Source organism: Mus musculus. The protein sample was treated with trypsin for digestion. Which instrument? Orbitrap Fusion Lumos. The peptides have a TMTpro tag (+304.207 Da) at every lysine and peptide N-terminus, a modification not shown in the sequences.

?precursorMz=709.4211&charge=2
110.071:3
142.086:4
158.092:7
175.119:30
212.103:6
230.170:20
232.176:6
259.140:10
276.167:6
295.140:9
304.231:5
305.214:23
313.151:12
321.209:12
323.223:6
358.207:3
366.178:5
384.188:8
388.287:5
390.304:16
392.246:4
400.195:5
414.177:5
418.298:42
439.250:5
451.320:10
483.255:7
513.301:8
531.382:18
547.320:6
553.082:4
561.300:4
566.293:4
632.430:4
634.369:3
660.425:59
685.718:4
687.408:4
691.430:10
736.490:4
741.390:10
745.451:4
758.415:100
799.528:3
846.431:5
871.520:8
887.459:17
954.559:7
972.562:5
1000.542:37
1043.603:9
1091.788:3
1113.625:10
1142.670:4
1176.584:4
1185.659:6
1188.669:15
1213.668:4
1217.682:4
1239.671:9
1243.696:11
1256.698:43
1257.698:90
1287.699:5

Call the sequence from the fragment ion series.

For precursor m/z 709.4211 and charge 2+: neutral mass 1416.828 Da.

Stepping through the y ions from the C-terminus, beginning from water plus a proton (19.018):
y1 175.119: +156.101 = R
y2 276.167: +101.048 = T
y ion 547.320: +271.153 = an unread stretch
y ion 758.415: +211.095 = possibly N + P
y ion 887.459: +129.044 = E
y ion 1000.542: +113.083 = L/I
Mass difference, last y ion to MH+: 417.29 = L/I with the terminal +304.21

The b ions, taken from the N-terminus, build up from a proton (1.007):
b1 418.298: +417.291 = L/I with the terminal +304.21
b2 531.382: +113.084 = L/I
b3 660.425: +129.043 = E
b5 871.520: +211.095 = possibly N + P
b6 972.562: +101.042 = T
b7 1043.603: +71.041 = A
b8 1142.670: +99.067 = V
Final b -> MH+ less water: 257.15 = possibly R + T

Together the steps give LLE{211.095}TAVTR, with each open stretch written as its mass. Any L could be I.

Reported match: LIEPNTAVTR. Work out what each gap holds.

Gap 211.095 -> PN (211.096)
Whole peptide: calculated 1416.826 Da, measured 1416.828.

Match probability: 0.99
Ions assigned:
- 158.092: y1-17
- 175.119: y1
- 212.103: int. PN
- 259.140: y2-17
- 276.167: y2
- 295.140: int. PNT-18
- 305.214: whole tag
- 313.151: int. PNT
- 358.207: y3-17
- 384.188: int. PNTA
- 390.304: a1
- 418.298: b1
- 483.255: int. PNTAV
- 531.382: b2
- 547.320: y5
- 632.430: a3
- 660.425: b3
- 741.390: y7-17
- 758.415: y7
- 871.520: b5
- 887.459: y8
- 954.559: b6-18
- 972.562: b6
- 1000.542: y9
- 1043.603: b7
- 1142.670: b8